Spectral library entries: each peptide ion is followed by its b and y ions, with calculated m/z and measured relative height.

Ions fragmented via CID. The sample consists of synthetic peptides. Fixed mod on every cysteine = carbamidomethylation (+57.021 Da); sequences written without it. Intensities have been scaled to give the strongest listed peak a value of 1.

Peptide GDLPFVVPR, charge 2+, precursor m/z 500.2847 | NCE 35
272.172   0.180 "y2", 286.140   0.070 "b3", 357.719   1.000 "y6²⁺", 371.240   0.220 "y3", 383.193   0.020 "b4",
414.261   0.210 "y7²⁺", 470.309   0.080 "y4", 471.774   0.020 "y8²⁺", 530.261   0.030 "b5", 617.377   0.090 "y5",
629.329   0.140 "b6", 714.430   0.330 "y6", 728.398   0.130 "b7"

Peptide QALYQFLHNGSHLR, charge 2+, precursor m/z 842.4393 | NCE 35
288.203   0.030 "y2", 313.187   0.060 "b3", 425.262   0.060 "y3", 476.250   0.030 "b4", 501.264   0.020 "b8²⁺",
512.294   0.050 "y4", 540.789   0.030 "y9²⁺", 558.285   0.010 "b9²⁺", 569.315   0.220 "y5", 604.309   0.060 "b5",
630.312   0.020 "b11²⁺", 683.358   0.470 "y6", 686.349   0.290 "y11²⁺", 698.841   0.010 "b12²⁺", 742.891   0.240 "y12²⁺",
751.377   0.100 "b6", 755.383   0.020 "b13²⁺", 778.410   0.210 "y13²⁺", 820.417   1.000 "y7", 864.461   0.040 "b7",
933.501   0.360 "y8", 1001.520   0.160 "b8", 1080.570   0.410 "y9", 1115.563   0.080 "b9", 1172.585   0.040 "b10",
1208.628   0.210 "y10", 1259.617   0.040 "b11", 1371.692   0.100 "y11", 1396.676   0.030 "b12", 1484.776   0.060 "y12",
1509.760   0.070 "b13"

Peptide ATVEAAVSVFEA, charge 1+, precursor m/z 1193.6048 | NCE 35
472.240   0.067 "b5", 543.277   0.067 "b6", 642.346   0.533 "b7", 651.335   0.067 "y6", 722.372   0.111 "y7",
729.378   0.222 "b8", 793.409   0.089 "y8", 828.446   0.578 "b9", 975.515   0.733 "b10", 1104.557   1.000 "b11",
1122.568   0.022 "y11"

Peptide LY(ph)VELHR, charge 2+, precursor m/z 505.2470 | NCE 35
175.119   0.130 "y1", 312.178   0.270 "y2", 357.121   0.720 "b2", 425.262   0.390 "y3", 448.705   0.310 "y6²⁺",
456.189   0.250 "b3", 554.305   0.430 "y4", 585.232   0.200 "b4", 653.373   1.000 "y5", 698.316   0.060 "b5",
835.375   0.170 "b6", 896.403   0.090 "y6"

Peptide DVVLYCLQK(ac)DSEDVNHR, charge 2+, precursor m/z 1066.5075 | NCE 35
312.178   0.040 "y2", 314.171   0.120 "b3", 426.221   0.300 "y3", 427.255   0.150 "b4", 486.212   0.030 "y8²⁺",
525.289   0.480 "y4", 581.302   0.040 "b9²⁺", 590.318   0.110 "b5", 635.295   0.030 "y10²⁺", 638.816   0.030 "b10²⁺",
640.316   0.300 "y5", 682.332   0.020 "b11²⁺", 691.837   0.080 "y11²⁺", 746.853   0.590 "b12²⁺", 750.349   0.220 "b6",
769.359   0.220 "y6", 771.852   0.140 "y12²⁺", 853.901   0.530 "b14²⁺", 856.391   1.000 "y7", 863.433   0.220 "b7",
909.926   0.660 "y14²⁺", 910.922   0.030 "b15²⁺", 959.460   0.400 "y15²⁺", 971.418   0.860 "y8", 991.492   0.290 "b8",
1008.994   0.180 "y16²⁺", 1141.523   0.900 "y9", 1161.597   0.390 "b9", 1269.582   0.570 "y10", 1276.624   0.280 "b10",
1363.656   0.080 "b11", 1382.666   0.410 "y11", 1492.699   0.090 "b12", 1542.697   0.720 "y12", 1607.726   0.090 "b13",
1705.760   0.350 "y13", 1706.794   0.260 "b14", 1818.844   0.090 "y14", 1820.837   0.040 "b15", 1957.896   0.150 "b16"

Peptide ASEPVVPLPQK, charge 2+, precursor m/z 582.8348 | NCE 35
288.119   0.080 "b3", 372.224   0.600 "y3", 385.172   0.010 "b4", 439.279   1.000 "y8²⁺", 484.240   0.080 "b5",
485.308   0.030 "y4", 503.800   0.250 "y9²⁺", 547.316   0.040 "y10²⁺", 681.429   0.150 "y6", 780.498   0.050 "y7",
793.445   0.160 "b8", 877.551   0.840 "y8", 1006.593   0.020 "y9", 1018.557   0.040 "b10"

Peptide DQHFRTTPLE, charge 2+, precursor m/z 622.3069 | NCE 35
244.093   0.040 "b2", 261.145   0.050 "y2", 358.197   0.550 "y3", 358.701   0.090 "y6²⁺", 381.152   0.110 "b3",
443.712   0.090 "b7²⁺", 459.245   0.060 "y4", 492.238   0.150 "b8²⁺", 500.764   0.960 "y8²⁺", 528.220   0.090 "b4",
548.780   1.000 "b9²⁺", 560.293   0.030 "y5", 564.793   0.330 "y9²⁺", 684.321   0.100 "b5", 716.394   0.200 "y6",
785.369   0.080 "b6", 863.462   0.340 "y7", 886.417   0.830 "b7", 1000.521   0.220 "y8", 1096.553   0.050 "b9",
1128.580   0.010 "y9"

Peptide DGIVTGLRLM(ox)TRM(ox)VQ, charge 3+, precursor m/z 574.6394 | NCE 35
286.140   0.140 "b3", 385.208   0.060 "b4", 486.256   0.040 "b5", 533.778   0.030 "y8²⁺", 536.795   0.030 "b10²⁺",
543.277   0.010 "b6", 590.320   0.040 "y9²⁺", 618.831   0.120 "y10²⁺", 656.361   0.010 "b7", 665.369   0.010 "b12²⁺",
669.355   0.510 "y11²⁺", 718.889   1.000 "y12²⁺", 738.887   0.020 "b13²⁺", 775.431   0.020 "y13²⁺", 788.421   0.090 "b14²⁺"

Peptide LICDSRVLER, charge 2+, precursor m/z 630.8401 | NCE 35
227.175   0.050 "b2", 304.162   0.030 "y2", 336.711   0.010 "y5²⁺", 380.227   1.000 "y6²⁺", 387.206   0.030 "b3",
417.246   0.070 "y3", 422.721   0.020 "b7²⁺", 437.741   0.040 "y7²⁺", 502.233   0.070 "b4", 516.314   0.160 "y4",
517.756   0.150 "y8²⁺", 543.784   0.020 "b9²⁺", 574.298   0.270 "y9²⁺", 589.265   0.030 "b5", 672.415   0.030 "y5",
745.366   0.080 "b6", 759.447   0.100 "y6", 844.435   0.050 "b7", 874.474   0.040 "y7", 957.519   0.080 "b8",
1034.505   0.020 "y8", 1086.561   0.480 "b9"

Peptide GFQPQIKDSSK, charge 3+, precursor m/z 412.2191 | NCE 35
205.097   0.180 "b2", 333.156   0.080 "b3", 339.195   0.010 "y6²⁺", 400.227   0.030 "b7²⁺", 403.224   0.040 "y7²⁺",
451.751   0.810 "y8²⁺", 515.780   1.000 "y9²⁺"

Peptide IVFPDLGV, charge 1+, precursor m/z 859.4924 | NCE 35
288.192   0.020 "y3", 360.228   0.060 "b3", 500.271   1.000 "y5", 572.308   0.070 "b5", 647.340   0.800 "y6",
685.392   0.670 "b6", 742.413   0.220 "b7"

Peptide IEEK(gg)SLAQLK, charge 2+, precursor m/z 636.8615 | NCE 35
243.134   0.170 "b2", 260.197   0.170 "y2", 372.177   0.150 "b3", 388.255   0.180 "y3", 443.237   0.020 "b7²⁺",
451.277   0.070 "y7²⁺", 459.293   0.520 "y4", 507.267   1.000 "b8²⁺", 515.798   0.470 "y8²⁺", 572.377   0.260 "y5",
580.320   0.630 "y9²⁺", 614.314   0.300 "b4", 659.409   0.780 "y6", 701.346   0.090 "b5", 814.430   0.180 "b6",
885.468   0.220 "b7", 901.547   0.320 "y7", 1013.526   0.240 "b8", 1030.589   0.420 "y8", 1126.610   0.230 "b9",
1159.632   0.040 "y9"